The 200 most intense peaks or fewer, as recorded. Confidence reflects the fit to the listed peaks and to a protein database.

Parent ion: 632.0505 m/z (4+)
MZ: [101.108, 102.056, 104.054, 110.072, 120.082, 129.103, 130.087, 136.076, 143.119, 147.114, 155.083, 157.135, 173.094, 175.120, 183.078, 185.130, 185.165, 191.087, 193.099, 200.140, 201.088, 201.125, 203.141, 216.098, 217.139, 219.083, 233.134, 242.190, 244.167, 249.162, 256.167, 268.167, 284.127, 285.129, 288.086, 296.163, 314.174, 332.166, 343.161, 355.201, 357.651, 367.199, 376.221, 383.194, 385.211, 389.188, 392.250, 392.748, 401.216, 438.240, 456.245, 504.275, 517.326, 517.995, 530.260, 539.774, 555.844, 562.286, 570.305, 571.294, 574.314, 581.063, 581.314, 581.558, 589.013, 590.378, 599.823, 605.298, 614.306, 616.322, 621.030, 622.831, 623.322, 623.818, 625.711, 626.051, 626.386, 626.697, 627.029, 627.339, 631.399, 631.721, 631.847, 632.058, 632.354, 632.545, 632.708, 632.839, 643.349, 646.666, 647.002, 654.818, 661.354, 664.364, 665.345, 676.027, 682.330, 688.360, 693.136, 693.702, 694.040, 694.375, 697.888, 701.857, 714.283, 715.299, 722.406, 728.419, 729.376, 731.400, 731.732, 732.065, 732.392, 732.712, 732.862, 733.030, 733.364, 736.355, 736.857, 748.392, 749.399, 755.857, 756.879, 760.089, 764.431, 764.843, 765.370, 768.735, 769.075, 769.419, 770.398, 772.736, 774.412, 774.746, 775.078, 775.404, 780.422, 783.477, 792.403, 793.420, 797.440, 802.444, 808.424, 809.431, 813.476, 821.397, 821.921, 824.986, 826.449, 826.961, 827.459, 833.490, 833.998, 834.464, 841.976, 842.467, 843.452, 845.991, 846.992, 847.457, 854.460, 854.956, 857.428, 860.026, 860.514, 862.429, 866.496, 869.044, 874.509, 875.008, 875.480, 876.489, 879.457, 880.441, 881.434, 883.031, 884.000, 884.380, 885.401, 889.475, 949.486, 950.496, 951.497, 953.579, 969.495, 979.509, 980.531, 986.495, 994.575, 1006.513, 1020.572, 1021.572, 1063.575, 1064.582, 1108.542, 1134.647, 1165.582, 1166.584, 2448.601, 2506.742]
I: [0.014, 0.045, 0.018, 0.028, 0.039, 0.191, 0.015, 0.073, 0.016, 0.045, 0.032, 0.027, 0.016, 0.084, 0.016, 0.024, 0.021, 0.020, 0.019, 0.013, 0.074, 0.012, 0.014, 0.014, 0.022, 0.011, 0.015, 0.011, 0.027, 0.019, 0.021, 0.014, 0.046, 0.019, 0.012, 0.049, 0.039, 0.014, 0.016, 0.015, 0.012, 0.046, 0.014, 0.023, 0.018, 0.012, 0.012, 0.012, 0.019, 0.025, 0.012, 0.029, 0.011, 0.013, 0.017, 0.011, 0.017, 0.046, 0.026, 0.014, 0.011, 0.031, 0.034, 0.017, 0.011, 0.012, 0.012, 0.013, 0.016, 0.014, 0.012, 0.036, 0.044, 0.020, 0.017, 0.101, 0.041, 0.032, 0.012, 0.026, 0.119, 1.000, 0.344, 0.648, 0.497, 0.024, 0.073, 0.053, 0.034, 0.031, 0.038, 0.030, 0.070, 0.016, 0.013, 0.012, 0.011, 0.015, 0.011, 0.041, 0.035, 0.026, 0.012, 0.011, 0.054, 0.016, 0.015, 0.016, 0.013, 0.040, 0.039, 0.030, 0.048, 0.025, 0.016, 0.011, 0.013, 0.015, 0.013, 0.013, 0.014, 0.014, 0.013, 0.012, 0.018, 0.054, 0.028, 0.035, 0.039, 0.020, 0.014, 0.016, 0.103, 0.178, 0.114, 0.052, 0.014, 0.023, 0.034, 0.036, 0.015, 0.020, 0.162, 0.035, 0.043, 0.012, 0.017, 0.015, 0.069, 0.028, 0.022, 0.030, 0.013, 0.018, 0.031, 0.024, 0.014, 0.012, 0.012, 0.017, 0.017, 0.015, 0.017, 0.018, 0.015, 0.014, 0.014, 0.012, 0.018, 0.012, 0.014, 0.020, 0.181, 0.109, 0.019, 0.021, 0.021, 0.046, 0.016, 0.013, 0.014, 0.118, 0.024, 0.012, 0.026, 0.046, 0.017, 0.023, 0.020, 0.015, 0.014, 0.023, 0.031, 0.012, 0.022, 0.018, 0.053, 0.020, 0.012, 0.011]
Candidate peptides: {"AHNFDEVALGYTEEM[+15.9949]AVEEAKR": "fairly confident"}
Modified residues: oxidation on M15; Formula: C108H165N29O39S; Theoretical neutral mass: 2524.1540 Da; Precursor mass error: +7.5 ppm; Bond coverage: 8 of 21; Source protein: Ferredoxin-NADP+ reductase (DEACI_2509, A0A8S0VXP4); Species: Acididesulfobacillus acetoxydans; Measured neutral mass: 2524.173 Da; Stretches of unproven order: A1-E6, V7-A8, G10-Y11, T12-E14, V17-K21
Ion assignments: y1 at 175.120, y6 at 731.400, y7 at 802.444, y8 at 949.486, y11++ at 654.818, y13++ at 764.843, y14++ at 821.397, b6 at 714.283, b6++ at 357.651, b8 at 884.380, y13-H2O++ at 755.857, imm K at 101.108, imm E at 102.056, imm M at 104.054, imm H at 110.072, imm F at 120.082, imm Y at 136.076
Further peaks fit a co-eluting peptide: EALAAFVDATQK (2+), giving y1 at 147.114, b2 at 201.088, y3 at 376.221, b4 at 385.211, b5 at 456.245, y5 at 562.286, y6 at 661.354, y7 at 808.424, y8 at 879.457, y9 at 950.496, y10 at 1063.575

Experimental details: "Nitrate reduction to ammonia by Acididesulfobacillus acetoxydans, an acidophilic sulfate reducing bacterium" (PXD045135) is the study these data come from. The sample was prepared from Acididesulfobacillus acetoxydans. Recorded for this sample: strain: DSM 29876; material: cells; medium: anoxic basal medium with glycerol and yeast extract; time: mid-exponential phase; treatment: sulfate as electron acceptor (20 mM sulfate). Digestion: trypsin. Mass spectrometer Orbitrap Exploris 480, fragmentation HCD.